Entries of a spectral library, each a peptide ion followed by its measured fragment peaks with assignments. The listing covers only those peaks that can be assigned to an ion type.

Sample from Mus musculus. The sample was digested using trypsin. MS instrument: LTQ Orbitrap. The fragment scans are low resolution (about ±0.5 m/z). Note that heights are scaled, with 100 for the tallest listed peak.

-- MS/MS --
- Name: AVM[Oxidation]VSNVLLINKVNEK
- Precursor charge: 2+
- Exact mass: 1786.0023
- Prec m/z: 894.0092
- 390.30	23.7 <y3>
- 489.30	23.8 <y4>
- 617.41	17.8 <y5>
- 700.41	20.6 <b7-NH3>
- 713.54	12.7 <y6-H2O>
- 714.47	13.2 <y6-NH3>
- 717.47	26.4 <b7>
- 731.45	84.9 <y6>
- 732.56	29.4 <y6 iso1>
- 809.17	45.8 <y14^2>
- 826.65	16.3 <y7-H2O>
- 830.56	31.2 <b8>
- 844.64	59.6 <y7>
- 845.49	29.9 <y7 iso1>
- 885.26	100.0 <precursor-H2O^2>
- 926.44	21.6 <b9-NH3>
- 943.43	23.9 <b9>
- 944.45	12.6 <b9 iso1>
- 957.45	53.3 <y8>
- 1052.80	16.8 <y9-H2O>
- 1070.80	70.8 <y9>
- 1071.68	44.1 <y9 iso1>
- 1169.72	24.9 <y10>
- 1283.76	24.9 <y11>
- 1370.91	33.0 <y12>
- 1371.85	22.6 <y12 iso1>
- 1511.76	12.7 <b14>
- 1640.85	12.7 <b15>
Estimated confidence: 0.99

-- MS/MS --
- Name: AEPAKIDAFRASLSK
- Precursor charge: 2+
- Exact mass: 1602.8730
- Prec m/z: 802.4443
- 586.11	9.4 <b11^2>
- 592.52	3.6 <b6-H2O>
- 610.47	7.9 <b6>
- 611.38	3.4 <b6 iso1>
- 618.65	9.7 <y11^2>
- 629.63	14.1 <b12^2>
- 661.59	5.0 <y6>
- 693.51	12.6 <y13-H2O^2>
- 702.46	100.0 <y13^2>
- 725.44	11.1 <b7>
- 726.46	4.6 <b7 iso1>
- 729.59	9.6 <b14^2>
- 767.11	3.6 <y14^2>
- 793.81	37.4 <precursor-H2O^2>
- 879.57	26.7 <y8>
- 880.55	11.2 <y8 iso1>
- 994.56	27.6 <y9>
- 995.62	12.8 <y9 iso1>
- 1099.70	3.1 <b10>
- 1107.57	26.2 <y10>
- 1108.72	13.3 <y10 iso1>
- 1170.77	6.2 <b11>
- 1171.81	4.7 <b11 iso1>
- 1235.87	5.1 <y11>
- 1257.71	3.9 <b12>
- 1370.63	4.9 <b13>
Estimated confidence: 0.99

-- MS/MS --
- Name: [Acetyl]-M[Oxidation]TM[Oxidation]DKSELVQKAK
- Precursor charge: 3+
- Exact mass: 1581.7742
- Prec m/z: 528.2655
- 189.94	4.0 <b1>
- 343.68	8.6 <y6^2>
- 451.96	2.5 <y8^2>
- 474.30	16.2 <y4>
- 475.50	4.3 <y4 iso1>
- 507.20	100.0 <y9-H2O^2 or y9-NH3^2>
- 515.81	10.7 <y9^2>
- 573.40	16.9 <y5>
- 574.46	3.7 <y5 iso1>
- 646.84	3.6 <y11^2>
- 686.55	8.8 <y6>
- 687.63	2.8 <y6 iso1>
- 697.47	39.9 <y12^2>
- 718.90	4.1 <b12^2>
- 897.26	13.7 <b7>
- 1010.53	4.7 <b8>
Estimated confidence: 0.99